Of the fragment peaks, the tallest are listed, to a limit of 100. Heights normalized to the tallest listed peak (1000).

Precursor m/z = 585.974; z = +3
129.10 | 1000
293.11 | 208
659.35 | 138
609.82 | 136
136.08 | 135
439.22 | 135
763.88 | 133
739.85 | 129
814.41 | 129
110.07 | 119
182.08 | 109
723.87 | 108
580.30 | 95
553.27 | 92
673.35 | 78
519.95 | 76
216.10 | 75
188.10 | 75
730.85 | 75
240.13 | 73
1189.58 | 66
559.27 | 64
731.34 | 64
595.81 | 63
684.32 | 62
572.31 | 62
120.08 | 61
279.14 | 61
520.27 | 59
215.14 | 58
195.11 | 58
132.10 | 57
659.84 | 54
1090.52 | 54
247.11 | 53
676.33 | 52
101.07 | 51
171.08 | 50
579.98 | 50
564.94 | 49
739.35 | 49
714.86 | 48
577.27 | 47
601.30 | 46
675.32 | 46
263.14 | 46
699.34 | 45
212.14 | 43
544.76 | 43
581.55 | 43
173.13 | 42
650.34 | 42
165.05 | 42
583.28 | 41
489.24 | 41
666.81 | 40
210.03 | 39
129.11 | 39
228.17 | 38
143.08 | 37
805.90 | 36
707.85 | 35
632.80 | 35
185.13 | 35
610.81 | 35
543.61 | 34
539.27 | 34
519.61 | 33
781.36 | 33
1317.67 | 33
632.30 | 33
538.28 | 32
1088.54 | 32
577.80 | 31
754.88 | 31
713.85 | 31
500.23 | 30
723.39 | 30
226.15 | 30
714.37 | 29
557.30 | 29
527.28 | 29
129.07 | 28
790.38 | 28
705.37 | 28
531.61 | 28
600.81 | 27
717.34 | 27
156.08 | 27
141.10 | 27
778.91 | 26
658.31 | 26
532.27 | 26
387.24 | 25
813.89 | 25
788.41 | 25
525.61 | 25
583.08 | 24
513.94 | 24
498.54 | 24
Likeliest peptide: KTTTSRAAC[Carbamidomethyl]QLVKEY, 0.99
Mods: carbamidomethylation on C9; Formula: C74H126N22O25S; Explained intensity: 32%; Organism: Homo sapiens
Assigned peaks: {"293.11": "y2-H2O", "659.35": "b12++", "609.82": "b11++", "136.08": "imm(Y)", "439.22": "y3", "763.88": "y13++", "814.41": "y14++", "182.08": "y1", "580.30": "p-NH3+++", "553.27": "b10++", "520.27": "y4-H2O", "101.07": "imm(Q)", "579.98": "p-H2O+++", "601.30": "b11-NH3++", "212.14": "b2-H2O", "544.76": "b10-NH3++", "650.34": "b12-H2O++", "489.24": "b9++", "129.11": "imm(R)", "805.90": "y14-NH3++", "610.81": "y10-NH3++", "1317.67": "b12", "538.28": "y4", "754.88": "y13-H2O++", "723.39": "b13++", "600.81": "b11-H2O++", "778.91": "b14-H2O++", "532.27": "y9-H2O++"}

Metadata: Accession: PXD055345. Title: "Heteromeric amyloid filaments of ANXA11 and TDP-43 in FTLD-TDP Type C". This one is from Homo sapiens. The protein sample was treated with chymotrypsin for digestion. The mass spectrometer used was Q Exactive Plus, with HCD as the fragmentation method.